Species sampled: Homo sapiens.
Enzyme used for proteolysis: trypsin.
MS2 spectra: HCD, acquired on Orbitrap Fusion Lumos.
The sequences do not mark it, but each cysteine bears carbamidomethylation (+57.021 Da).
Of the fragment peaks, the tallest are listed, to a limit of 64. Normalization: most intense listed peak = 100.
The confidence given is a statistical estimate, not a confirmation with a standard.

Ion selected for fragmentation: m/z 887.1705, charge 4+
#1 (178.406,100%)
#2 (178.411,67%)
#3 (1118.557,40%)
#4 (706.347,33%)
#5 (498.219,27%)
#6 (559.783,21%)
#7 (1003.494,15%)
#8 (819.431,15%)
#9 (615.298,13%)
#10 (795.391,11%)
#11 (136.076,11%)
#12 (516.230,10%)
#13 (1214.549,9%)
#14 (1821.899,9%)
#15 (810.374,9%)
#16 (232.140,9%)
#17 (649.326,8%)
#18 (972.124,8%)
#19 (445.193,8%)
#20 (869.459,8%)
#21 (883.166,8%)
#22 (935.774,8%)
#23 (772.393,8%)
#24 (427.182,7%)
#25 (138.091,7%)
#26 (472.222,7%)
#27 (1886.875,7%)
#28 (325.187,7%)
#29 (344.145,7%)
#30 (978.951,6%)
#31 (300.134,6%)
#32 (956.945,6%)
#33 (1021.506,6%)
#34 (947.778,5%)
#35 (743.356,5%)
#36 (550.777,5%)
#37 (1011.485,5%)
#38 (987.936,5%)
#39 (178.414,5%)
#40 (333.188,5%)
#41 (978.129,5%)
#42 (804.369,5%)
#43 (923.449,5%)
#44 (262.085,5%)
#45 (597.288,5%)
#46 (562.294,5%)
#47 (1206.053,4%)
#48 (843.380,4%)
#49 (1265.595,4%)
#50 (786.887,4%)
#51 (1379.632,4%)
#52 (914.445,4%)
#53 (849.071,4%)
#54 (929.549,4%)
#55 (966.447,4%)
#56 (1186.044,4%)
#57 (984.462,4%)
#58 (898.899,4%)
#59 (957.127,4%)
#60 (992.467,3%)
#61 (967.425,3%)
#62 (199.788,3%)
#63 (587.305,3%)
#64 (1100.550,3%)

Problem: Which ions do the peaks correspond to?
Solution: {"y2 +GR": 232.140, "y3 +T": 333.188, "y5 +TQ": 562.294, "y6 +S": 649.326, "y7 +G": 706.347, "y8 +L": 819.431, "y9 +W(+15.99)": 1021.506, "y10 +P": 1118.557, "y10^2": 559.783, "y11 +M(+15.99)": 1265.595, "y12 +N": 1379.632, "y14^2 +PI": 795.391, "b3 +DDL": 344.145, "b4 +T": 445.193, "b5 +A": 516.230, "b6 +V": 615.298, "b7 +Q": 743.356, "b19^2": 978.951, "b23^2": 1214.549, "y9-H2O": 1003.494, "y10-H2O": 1100.550, "y10-H2O^2": 550.777, "y17-NH3^2": 914.445, "b4-H2O": 427.182, "b5-H2O": 498.219, "b6-H2O": 597.288, "b10-H2O": 984.462, "b23-NH3^2": 1206.053, "a6": 587.305, "int NM(+15.99)": 262.085, "int PW(+15.99)": 300.134, "int PIN": 325.187, "int PINM(+15.99)": 472.222, "imm Y": 136.076}

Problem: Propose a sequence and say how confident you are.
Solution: DDLTAVQGTTPYTHSNPGTPINM(+15.99)PW(+15.99)LGSTQTGR [probable, 85%]